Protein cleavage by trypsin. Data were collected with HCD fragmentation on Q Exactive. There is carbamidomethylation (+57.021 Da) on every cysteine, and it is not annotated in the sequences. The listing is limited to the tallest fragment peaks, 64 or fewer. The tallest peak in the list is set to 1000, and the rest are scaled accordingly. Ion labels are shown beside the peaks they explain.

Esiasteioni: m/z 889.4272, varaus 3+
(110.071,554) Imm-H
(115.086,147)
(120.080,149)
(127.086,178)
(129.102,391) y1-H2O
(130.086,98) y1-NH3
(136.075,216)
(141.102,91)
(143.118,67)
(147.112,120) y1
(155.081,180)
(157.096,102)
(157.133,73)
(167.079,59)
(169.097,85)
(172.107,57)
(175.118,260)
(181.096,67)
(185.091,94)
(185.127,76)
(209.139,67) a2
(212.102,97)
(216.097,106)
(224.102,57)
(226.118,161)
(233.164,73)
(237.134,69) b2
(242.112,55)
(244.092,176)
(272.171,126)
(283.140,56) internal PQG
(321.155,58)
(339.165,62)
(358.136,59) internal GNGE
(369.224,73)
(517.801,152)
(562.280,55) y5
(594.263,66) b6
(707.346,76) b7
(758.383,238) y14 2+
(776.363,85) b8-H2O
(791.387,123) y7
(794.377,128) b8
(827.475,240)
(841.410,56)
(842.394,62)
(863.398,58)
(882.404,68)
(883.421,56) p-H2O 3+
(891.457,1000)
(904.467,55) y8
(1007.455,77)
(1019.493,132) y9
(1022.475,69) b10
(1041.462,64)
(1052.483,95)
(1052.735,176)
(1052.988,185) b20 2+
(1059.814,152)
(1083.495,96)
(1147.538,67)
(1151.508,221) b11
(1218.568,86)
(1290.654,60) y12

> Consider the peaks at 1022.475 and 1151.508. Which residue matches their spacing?
The peaks are 129.033 apart, matching glutamate (E) with residue mass 129.043.

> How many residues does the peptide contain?
It contains 25 residues.

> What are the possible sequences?
1. HVGNGEISPMEPQGTLDITQQDTAK (prob. 0.99)

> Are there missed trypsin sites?
None were missed.